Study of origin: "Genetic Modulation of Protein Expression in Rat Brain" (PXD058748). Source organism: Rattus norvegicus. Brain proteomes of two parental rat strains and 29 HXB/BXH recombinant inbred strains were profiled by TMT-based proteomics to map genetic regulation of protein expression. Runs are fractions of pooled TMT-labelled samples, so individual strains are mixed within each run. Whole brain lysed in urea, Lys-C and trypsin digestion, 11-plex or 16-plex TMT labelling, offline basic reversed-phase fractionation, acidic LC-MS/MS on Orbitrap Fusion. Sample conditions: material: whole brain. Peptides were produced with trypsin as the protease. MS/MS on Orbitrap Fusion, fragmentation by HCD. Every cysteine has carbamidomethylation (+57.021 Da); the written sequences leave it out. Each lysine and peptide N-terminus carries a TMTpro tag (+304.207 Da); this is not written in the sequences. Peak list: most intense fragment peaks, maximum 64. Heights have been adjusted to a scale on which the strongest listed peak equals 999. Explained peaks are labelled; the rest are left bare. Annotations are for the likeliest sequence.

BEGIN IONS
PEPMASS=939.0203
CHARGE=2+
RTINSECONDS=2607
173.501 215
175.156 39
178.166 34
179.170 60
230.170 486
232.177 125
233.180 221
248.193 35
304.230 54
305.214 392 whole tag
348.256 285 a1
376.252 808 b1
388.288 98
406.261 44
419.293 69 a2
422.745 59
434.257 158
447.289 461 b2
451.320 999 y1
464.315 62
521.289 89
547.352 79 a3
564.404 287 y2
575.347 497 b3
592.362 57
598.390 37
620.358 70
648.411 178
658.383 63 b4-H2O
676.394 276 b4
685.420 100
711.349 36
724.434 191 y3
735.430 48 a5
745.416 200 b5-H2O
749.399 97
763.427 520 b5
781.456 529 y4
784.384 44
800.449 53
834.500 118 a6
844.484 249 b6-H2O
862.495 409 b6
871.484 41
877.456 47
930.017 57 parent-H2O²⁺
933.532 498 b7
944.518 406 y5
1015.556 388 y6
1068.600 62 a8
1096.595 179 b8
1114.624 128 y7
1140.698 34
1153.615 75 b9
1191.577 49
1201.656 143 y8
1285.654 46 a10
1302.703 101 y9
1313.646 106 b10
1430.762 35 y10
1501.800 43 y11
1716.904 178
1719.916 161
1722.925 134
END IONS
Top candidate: AAQTSVAYGCIK
Match probability: 99%
Modified residues: only the fixed ones | Calculated mass: 1876.0374 Da | Error: -6.0 ppm | Bonds covered: 11 of 11 | Source protein: Arginine--tRNA ligase, cytoplasmic (Rars1, P40329) | Protein positions: 493-504 | Order not fixed by the main ion series: none
Probably mixed in: ESVEQQADSFK (2+), giving b2 521.29, y2 598.39, b3 620.36, y3 685.42, b4 749.40, y4 800.45, y5 871.48, b5 877.46, b8 1191.58